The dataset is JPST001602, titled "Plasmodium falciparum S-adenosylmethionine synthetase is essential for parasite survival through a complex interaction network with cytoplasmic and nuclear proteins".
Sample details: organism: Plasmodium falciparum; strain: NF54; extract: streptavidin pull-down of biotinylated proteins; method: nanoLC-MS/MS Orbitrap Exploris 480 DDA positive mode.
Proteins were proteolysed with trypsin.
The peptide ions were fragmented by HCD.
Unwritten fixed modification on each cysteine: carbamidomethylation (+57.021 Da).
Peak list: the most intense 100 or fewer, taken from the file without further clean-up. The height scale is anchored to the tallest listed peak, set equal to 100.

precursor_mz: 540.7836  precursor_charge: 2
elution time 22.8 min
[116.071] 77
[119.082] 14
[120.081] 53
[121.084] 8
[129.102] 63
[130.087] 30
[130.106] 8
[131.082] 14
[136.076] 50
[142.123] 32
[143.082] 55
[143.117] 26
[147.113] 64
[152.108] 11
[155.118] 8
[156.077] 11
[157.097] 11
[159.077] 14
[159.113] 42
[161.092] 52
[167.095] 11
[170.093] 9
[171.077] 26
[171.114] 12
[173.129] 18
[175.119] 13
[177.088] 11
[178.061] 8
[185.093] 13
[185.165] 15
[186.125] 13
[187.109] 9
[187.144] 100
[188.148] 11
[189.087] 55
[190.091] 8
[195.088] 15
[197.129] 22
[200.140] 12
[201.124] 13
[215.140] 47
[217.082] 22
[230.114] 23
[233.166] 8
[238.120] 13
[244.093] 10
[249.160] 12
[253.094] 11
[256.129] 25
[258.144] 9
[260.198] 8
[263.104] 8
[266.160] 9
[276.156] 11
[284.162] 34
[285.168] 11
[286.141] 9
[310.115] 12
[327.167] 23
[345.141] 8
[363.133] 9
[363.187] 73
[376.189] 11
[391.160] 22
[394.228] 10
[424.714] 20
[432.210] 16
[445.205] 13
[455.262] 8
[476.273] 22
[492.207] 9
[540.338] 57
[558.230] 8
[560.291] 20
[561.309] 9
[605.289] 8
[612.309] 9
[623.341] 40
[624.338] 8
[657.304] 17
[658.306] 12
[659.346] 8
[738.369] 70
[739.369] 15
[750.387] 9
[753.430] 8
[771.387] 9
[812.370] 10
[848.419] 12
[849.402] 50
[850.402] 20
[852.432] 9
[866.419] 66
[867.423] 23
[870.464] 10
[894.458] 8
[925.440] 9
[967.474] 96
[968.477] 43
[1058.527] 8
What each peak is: y1 = 147.113, y2 = 276.156, y3 = 363.187, y4 = 476.273, y5 = 623.341, y6 = 738.369, y7 = 866.419, y8 = 967.474, b2 = 215.140, b5 = 605.289, y1-H2O = 129.102, y1-NH3 = 130.087, y2-H2O = 258.144, y7-H2O = 848.419, y7-NH3 = 849.402, y7-H2O^2 = 424.714, b2-H2O = 197.129, a2 = 187.144, internal TQD = 345.141, internal DFI = 376.189, internal QDF = 391.160, internal TQDF = 492.207, Imm-F = 120.081, Imm-F 13C = 121.084, y1-H2O 13C = 130.106, a2 13C = 188.148, y5 13C = 624.338, y6 13C = 739.369, y7-NH3 13C = 850.402, y7 13C = 867.423, y8 13C = 968.477
What it could be: {"ITQDFISEK": "very strong"}
Theoretical neutral mass: 1079.5499 Da | Mass error: +2.5 ppm | Neutral mass: 1079.553 Da | Stretches of unproven order: none